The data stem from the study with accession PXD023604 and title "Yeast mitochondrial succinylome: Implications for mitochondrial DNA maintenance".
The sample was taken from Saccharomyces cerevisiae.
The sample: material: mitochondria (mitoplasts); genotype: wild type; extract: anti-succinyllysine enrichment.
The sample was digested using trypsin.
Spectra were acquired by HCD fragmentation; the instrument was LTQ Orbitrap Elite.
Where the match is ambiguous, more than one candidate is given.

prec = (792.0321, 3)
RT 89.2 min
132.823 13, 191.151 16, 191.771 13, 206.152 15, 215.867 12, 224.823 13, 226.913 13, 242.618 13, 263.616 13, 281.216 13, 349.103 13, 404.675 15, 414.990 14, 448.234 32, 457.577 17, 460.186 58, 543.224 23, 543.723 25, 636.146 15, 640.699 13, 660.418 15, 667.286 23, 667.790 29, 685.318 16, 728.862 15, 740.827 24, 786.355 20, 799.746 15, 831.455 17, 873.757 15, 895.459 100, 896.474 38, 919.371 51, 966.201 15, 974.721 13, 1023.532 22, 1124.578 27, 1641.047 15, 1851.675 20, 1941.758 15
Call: HGHNETDQPSFTQPLM(+15.99)YKK(+100.02)
Probability correct: 0.50
Competing matches: HGHNETDQPSFTQPLM(+15.99)YK(+100.02)K (prob. 0.40)
The doubt is over which residue is modified.
Taxon: Saccharomyces cerevisiae
Observed mass: 2373.074 Da
Matched peaks (best match): 448.234 y6++, 460.186 b8++, 543.224 b10-H2O++, 543.723 b10-NH3++, 667.286 b12-H2O++, 667.790 b12-H2O++ isotope, 685.318 y4+, 786.355 precursor-NH3+++, 895.459 y6+, 919.371 b8+, 1023.532 y7+, 1124.578 y8+